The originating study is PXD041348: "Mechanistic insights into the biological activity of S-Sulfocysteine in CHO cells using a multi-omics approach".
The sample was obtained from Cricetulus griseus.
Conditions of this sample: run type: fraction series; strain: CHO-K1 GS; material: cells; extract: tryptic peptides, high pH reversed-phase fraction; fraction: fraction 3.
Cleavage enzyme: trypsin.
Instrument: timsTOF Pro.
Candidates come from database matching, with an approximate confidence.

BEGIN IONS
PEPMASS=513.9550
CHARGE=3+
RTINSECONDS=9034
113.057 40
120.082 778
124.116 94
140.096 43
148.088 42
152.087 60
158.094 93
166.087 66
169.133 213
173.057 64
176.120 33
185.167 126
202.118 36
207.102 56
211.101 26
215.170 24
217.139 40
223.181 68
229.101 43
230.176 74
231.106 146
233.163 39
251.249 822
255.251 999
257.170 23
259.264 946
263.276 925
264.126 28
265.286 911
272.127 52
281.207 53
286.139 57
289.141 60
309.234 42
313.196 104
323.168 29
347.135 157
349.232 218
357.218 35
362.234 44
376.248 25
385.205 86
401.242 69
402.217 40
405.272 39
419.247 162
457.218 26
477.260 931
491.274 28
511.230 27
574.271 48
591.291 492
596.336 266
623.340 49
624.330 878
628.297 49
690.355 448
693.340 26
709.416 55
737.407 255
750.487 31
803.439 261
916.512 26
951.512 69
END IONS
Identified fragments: 120.082 Imm-F, 158.094 y1-NH3, 286.139 int. GDL, 362.234 b1, 385.205 int. LVGD, 402.217 y3-NH3, 419.247 y3, 477.260 b2, 574.271 y5-NH3, 591.291 y5, 596.336 a3, 624.330 b3, 690.355 y6, 709.416 a4, 737.407 b4, 803.439 y7, 916.512 y8
ID: (+304.21)-GDFILVGDLMR
Certainty: very high, 99%
Elemental formula: C63[13C]7H115N15[15N]2O19S; Monoisotopic mass: 1538.8451 Da; Explained intensity: 41%; Cleavages seen: 7 of 10; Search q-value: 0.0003; Neutral mass: 1538.843 Da; Order not shown by the fragments: G7-D8, L9-R11